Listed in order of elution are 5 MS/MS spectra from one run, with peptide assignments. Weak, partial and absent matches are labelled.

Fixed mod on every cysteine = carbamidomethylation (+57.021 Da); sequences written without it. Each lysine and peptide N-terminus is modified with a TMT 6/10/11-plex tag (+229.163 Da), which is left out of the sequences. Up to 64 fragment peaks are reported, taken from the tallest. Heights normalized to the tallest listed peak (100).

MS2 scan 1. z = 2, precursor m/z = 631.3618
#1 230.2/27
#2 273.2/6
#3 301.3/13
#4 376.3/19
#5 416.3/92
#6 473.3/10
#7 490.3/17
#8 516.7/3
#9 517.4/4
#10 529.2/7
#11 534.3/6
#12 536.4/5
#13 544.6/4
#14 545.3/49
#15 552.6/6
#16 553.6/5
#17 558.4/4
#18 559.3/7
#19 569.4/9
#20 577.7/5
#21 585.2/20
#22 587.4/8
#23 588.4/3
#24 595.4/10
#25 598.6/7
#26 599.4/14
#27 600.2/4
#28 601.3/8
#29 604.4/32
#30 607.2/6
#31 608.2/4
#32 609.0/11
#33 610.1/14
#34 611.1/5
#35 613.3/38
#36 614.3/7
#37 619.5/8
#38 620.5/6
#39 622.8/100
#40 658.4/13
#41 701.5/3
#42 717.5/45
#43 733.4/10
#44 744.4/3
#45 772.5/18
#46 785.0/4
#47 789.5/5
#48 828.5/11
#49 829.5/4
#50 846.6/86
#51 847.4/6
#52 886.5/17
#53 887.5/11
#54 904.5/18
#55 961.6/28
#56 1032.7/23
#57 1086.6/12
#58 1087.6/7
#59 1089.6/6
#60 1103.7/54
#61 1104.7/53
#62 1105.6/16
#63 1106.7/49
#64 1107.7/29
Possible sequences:
#1 ADELNNK (almost certain)
Precursor mass error: +0.9 ppm
Source protein: Spliceosome-associated protein CWC27 homolog (CWC27, Q6UX04)
Location: 120-126
Organism: Homo sapiens
Order not fixed by the main ion series: none
Labelled peaks: a1 = 273.2, b1 = 301.3, y1 = 376.3, b2 = 416.3, y2-NH3 = 473.3, y2 = 490.3, a3 = 517.4, b3 = 545.3, y3-NH3 = 587.4, y3-NH3 isotope = 588.4, y3 = 604.4, p-H2O^2+ = 622.8, b4 = 658.4, y4 = 717.5, b5 = 772.5, y5-H2O = 828.5, y5 = 846.6, y5 isotope = 847.4, b6 = 886.5, b6 isotope = 887.5, y6 = 961.6

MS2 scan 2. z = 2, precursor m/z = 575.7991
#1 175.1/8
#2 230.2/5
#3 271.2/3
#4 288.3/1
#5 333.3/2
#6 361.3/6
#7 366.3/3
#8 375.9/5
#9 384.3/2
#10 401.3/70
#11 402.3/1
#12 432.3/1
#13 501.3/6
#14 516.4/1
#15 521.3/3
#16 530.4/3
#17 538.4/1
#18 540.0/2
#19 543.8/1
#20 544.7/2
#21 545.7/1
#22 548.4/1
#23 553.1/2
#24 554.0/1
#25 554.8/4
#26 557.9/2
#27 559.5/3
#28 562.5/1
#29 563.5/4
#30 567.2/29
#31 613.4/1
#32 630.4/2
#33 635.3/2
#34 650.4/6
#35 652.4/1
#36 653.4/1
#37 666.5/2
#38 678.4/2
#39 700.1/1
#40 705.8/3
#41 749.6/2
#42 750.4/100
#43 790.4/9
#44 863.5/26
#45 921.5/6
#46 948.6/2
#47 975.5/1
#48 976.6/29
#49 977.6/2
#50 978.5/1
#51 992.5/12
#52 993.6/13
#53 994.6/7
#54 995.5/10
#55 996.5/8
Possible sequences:
#1 MCNDLLR (almost certain)
Precursor mass error: -0.1 ppm
Source protein: THO complex subunit 1 (THOC1, Q96FV9)
Location: 139-145
Organism: Homo sapiens
Order not fixed by the main ion series: none
Labelled peaks: y1 = 175.1, y2-NH3 = 271.2, y2 = 288.3, b1 = 361.3, y3 = 401.3, y3 isotope = 402.3, b2 = 521.3, p-H2O^2+ = 567.2, y5 = 630.4, b3 = 635.3, b4 = 750.4, y6 = 790.4, b5 = 863.5, a6 = 948.6, b6 = 976.6, b6 isotope = 977.6

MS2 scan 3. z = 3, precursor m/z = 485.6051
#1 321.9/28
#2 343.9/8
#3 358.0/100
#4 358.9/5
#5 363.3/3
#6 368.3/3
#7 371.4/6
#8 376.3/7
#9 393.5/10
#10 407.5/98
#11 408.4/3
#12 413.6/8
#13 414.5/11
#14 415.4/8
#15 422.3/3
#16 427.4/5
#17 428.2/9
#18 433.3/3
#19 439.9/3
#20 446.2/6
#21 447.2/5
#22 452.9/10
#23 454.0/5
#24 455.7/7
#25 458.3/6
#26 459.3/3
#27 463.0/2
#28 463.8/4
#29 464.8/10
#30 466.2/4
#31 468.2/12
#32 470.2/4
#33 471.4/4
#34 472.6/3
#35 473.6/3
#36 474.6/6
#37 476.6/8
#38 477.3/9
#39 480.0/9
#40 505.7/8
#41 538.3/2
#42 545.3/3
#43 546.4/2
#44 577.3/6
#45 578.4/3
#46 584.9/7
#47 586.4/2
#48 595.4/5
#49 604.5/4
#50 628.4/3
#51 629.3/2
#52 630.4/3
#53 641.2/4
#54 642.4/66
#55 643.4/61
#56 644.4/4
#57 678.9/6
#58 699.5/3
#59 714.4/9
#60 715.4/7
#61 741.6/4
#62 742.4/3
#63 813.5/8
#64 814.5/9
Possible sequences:
#1 SEMHVPSVALR (almost certain)
Precursor mass error: +1.4 ppm
Source protein: Phosphatidylinositol 4,5-bisphosphate 3-kinase catalytic subunit delta isoform (PIK3CD, O00329)
Location: 653-663
Organism: Homo sapiens
Order not fixed by the main ion series: S1-E2, P6-S7, V8-R11
Labelled peaks: y6^2+ = 321.9, b4^2+ = 358.0, b5^2+ = 407.5, b2-H2O = 428.2, b2 = 446.2, y4 = 458.3, p-H2O^3+ = 480.0, b3 = 577.3, y6 = 642.4, b4 = 714.4, y7 = 741.6, b5 = 813.5

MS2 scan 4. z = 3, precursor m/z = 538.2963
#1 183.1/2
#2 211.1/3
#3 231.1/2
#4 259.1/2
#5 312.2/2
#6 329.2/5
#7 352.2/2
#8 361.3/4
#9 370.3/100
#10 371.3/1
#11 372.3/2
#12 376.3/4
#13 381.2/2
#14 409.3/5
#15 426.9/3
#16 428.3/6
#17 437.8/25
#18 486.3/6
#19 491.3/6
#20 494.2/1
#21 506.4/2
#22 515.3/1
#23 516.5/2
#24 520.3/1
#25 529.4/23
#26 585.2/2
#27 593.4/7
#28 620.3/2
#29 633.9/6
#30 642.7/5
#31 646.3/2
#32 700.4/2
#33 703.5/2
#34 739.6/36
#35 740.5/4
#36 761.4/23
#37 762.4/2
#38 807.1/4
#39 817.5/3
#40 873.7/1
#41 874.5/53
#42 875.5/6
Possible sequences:
#1 EEDSAIPITVPGR (almost certain)
Precursor mass error: -0.0 ppm
Source protein: AT-rich interactive domain-containing protein 3A (ARID3A, Q99856)
Location: 400-412
Organism: Homo sapiens
Order not fixed by the main ion series: E1-A5, P11-R13
Labelled peaks: y3-NH3 = 312.2, y3 = 329.2, y7-H2O^2+ = 361.3, y7^2+ = 370.3, y8^2+ = 426.9, y4 = 428.3, b6^2+ = 437.8, b7^2+ = 486.3, y5 = 529.4, b9^2+ = 593.4, b10-H2O^2+ = 633.9, y7 = 739.6, y7 isotope = 740.5, b5 = 761.4, b5 isotope = 762.4, b6 = 874.5, b6 isotope = 875.5

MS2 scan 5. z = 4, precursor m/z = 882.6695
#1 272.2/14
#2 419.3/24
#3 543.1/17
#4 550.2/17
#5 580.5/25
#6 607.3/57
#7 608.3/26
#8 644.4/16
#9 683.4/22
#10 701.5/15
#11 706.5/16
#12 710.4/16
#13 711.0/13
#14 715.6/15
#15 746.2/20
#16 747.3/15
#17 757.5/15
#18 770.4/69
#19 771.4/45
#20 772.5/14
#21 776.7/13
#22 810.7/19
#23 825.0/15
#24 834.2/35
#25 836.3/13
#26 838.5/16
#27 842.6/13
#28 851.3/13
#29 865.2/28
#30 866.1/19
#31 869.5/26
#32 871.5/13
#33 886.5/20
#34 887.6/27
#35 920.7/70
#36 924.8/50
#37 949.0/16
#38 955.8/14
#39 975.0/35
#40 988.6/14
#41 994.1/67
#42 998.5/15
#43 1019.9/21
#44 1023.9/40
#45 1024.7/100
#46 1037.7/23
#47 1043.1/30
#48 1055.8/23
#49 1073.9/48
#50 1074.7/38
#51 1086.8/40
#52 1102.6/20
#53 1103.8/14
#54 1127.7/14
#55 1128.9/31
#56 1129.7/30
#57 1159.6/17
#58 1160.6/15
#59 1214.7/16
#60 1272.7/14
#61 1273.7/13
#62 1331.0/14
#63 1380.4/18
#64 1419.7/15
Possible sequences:
#1 VAEDLESEGLM[+15.9949]AEEVQAVQQQEVYGMM[+15.9949]PR (more likely than not)
#2 VAEDLESEGLM[+15.9949]AEEVQAVQQQEVYGM[+15.9949]MPR (less likely)
Localization is not certain.
Source protein: Spectrin alpha chain, non-erythrocytic 1 (SPTAN1, Q13813)
Location: 1153-1181
Organism: Homo sapiens
Labelled peaks for the first candidate: y2 = 272.2, y3 = 419.3, y4 = 550.2, y5 = 607.3, y5 isotope = 608.3, b4 = 644.4, b5 = 757.5, y6 = 770.4, y7 = 869.5, b6 = 886.5, b15^2+ = 924.8, b16^2+ = 988.6, y8 = 998.5, y17^2+ = 1019.9, b17^2+ = 1023.9, b18^2+ = 1073.9, b8 = 1102.6, y19^2+ or b19-H2O^2+ = 1128.9, b9 = 1159.6, b9 isotope = 1160.6, b10 = 1272.7, b10 isotope = 1273.7, b11 = 1419.7

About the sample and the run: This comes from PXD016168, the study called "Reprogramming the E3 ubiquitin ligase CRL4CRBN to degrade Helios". Sample origin: Homo sapiens. The sample: run type: fraction series; strain: Jurkat; material: cells; health: T-cell acute lymphoblastic leukemia cell line; time: 4 hours; tmt channels: vehicle (DMSO) x3, ALV1 1 µM, ALV2 1 µM; fraction: 12. The digesting enzyme was trypsin. For these measurements the instrument was Orbitrap Fusion Lumos and fragmentation was done by CID. The fragment scans are low resolution (about ±0.5 m/z).